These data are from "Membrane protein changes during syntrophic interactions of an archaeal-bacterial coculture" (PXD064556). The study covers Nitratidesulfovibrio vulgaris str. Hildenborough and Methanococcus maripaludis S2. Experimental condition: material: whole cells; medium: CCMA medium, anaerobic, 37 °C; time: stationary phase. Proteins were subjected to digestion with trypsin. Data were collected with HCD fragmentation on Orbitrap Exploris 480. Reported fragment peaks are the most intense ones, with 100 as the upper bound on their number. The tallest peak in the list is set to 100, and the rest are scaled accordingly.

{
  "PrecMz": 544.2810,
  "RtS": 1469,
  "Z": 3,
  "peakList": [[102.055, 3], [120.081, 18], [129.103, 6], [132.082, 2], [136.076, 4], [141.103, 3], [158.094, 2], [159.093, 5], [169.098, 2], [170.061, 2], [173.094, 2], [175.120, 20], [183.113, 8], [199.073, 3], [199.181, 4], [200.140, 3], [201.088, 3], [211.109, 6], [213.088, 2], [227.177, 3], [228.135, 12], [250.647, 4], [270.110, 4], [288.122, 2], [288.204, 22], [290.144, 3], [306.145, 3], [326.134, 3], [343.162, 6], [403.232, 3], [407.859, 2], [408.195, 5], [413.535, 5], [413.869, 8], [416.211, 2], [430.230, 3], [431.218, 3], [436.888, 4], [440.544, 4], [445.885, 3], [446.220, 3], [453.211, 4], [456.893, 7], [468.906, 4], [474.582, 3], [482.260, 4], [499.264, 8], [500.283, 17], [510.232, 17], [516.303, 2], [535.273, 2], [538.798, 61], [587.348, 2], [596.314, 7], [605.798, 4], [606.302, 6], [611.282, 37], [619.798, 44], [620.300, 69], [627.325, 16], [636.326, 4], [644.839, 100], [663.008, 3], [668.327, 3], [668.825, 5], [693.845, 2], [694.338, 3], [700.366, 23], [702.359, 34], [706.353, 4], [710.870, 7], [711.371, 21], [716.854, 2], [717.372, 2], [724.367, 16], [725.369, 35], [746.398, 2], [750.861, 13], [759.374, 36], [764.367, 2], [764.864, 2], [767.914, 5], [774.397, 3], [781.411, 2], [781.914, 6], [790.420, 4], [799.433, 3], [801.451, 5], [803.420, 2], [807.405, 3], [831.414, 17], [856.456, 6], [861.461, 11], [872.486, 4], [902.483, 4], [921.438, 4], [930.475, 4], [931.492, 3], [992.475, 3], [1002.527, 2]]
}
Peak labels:
175.120	y1
807.405	y6
482.260	y7²⁺
538.798	y8²⁺
596.314	y9²⁺
644.839	y10²⁺
430.230	y10³⁺
702.359	y11²⁺
759.374	y12²⁺
228.135	b2
343.162	b3
668.327	b6
158.094	y1-NH3
636.326	y10-NH3²⁺
693.845	y11-NH3²⁺
750.861	y12-NH3²⁺
211.109	b2-NH3
326.134	b3-NH3
200.140	a2
102.055	imm E
120.081	imm F
Top candidate: LNDPDLRENFIER, 98%
Modified residues: none
Monoisotopic mass: 1629.8111 Da
Precursor mass error: +6.2 ppm
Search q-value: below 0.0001
Protein: DUF1722 domain-containing protein (DVU_2976, Q726Y0)
Location: 205-217
Species: Nitratidesulfovibrio vulgaris
Looks chimeric with: WMLRHDRENPLLTGYDR, 4+, precursor 543.78. Ions: y3 453.211, y4 510.232, y5 611.282, y6 724.367